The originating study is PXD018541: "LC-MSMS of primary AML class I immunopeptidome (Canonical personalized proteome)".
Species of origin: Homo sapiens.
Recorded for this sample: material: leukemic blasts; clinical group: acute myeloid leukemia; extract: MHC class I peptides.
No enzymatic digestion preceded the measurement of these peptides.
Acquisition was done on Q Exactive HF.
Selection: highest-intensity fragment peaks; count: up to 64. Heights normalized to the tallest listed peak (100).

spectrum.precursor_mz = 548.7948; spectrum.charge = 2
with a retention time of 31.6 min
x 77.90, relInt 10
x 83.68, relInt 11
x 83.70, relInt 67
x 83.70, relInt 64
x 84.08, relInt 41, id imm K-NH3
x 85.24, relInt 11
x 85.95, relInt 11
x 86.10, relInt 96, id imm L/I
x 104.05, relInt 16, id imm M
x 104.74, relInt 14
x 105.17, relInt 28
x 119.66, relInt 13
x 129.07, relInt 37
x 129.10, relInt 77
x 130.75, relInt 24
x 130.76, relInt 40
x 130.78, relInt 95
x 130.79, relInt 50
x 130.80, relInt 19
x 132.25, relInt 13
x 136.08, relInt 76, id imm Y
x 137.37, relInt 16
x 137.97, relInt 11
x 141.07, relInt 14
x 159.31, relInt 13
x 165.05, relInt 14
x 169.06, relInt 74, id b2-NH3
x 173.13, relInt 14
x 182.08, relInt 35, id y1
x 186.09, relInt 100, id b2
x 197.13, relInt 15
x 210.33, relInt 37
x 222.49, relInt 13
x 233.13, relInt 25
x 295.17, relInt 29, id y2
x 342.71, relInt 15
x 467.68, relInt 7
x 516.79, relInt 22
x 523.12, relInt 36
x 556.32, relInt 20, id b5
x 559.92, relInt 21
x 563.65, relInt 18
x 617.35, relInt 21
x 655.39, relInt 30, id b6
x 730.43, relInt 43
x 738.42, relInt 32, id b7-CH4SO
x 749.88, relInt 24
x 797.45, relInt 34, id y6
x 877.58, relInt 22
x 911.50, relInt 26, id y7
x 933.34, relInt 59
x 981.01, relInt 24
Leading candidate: GQNKKVM[Oxidation]IY
How sure: confident, 99%
PTMs: oxidation on M7
Chemical formula: C48H81N13O14S
Bond coverage: 6 of 8
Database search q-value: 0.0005
Measured neutral mass: 1095.575 Da
Order not shown by the fragments: G1-Q2